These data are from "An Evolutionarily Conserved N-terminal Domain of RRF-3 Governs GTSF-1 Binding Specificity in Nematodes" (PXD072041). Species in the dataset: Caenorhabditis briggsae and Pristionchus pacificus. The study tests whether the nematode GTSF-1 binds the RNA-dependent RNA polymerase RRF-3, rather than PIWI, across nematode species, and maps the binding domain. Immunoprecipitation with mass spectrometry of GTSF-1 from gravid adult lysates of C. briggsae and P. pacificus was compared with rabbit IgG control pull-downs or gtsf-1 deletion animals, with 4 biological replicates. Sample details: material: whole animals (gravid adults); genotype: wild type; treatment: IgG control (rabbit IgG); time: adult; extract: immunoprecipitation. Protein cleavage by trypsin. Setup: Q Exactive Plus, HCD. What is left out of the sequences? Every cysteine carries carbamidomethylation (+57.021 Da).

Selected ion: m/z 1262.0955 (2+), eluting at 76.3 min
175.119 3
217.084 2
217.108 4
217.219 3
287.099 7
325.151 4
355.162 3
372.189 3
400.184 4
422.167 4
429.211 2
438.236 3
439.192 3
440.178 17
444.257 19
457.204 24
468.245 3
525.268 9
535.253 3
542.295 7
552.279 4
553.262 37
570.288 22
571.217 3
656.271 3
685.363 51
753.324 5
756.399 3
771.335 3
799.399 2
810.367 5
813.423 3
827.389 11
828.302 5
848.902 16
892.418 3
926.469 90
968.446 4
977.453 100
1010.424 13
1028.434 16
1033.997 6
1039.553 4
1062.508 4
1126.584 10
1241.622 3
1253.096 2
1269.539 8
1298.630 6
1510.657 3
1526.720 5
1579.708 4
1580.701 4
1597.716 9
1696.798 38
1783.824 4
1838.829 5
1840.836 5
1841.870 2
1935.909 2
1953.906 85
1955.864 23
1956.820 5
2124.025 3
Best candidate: DGNLGIP[Oxidation]GSP[Oxidation]GPMGDSIP[Oxidation]GAP[Oxidation]GAP[Oxidation]GVR
How sure: medium
Not ruled out: n/a
Peak assignments: {"y(1)": 175.119, "b(3)": 287.099, "int(SP[Oxidation]GP)": 355.162, "a(4)": 372.189, "b(4)": 400.184, "a(5)": 429.211, "b(5)-H2O": 439.192, "b(5)-NH3": 440.178, "y(4)": 444.257, "b(5)": 457.204, "a(6)": 542.295, "b(6)-H2O": 552.279, "b(6)-NH3": 553.262, "b(6)": 570.288, "int(P[Oxidation]GPMGD)": 571.217, "y(7)": 685.363, "y(8)": 756.399, "a(9)": 799.399, "b(9)-NH3": 810.367, "y(9)": 813.423, "b(9)": 827.389, "y(18)²⁺": 848.902, "y(19)²⁺": 892.418, "y(10)": 926.469, "y(21)-H2O²⁺": 968.446, "y(21)²⁺": 977.453, "y(22)²⁺": 1033.997, "y(11)": 1039.553, "y(23)²⁺": 1062.508, "y(12)": 1126.584, "y(13)": 1241.622, "prec-H2O²⁺": 1253.096, "y(14)": 1298.630, "y(16)": 1526.720, "b(17)-H2O": 1579.708, "b(17)-NH3": 1580.701, "b(17)": 1597.716, "y(18)": 1696.798, "y(19)": 1783.824, "b(20)": 1838.829, "y(20)": 1840.836, "y(21)": 1953.906}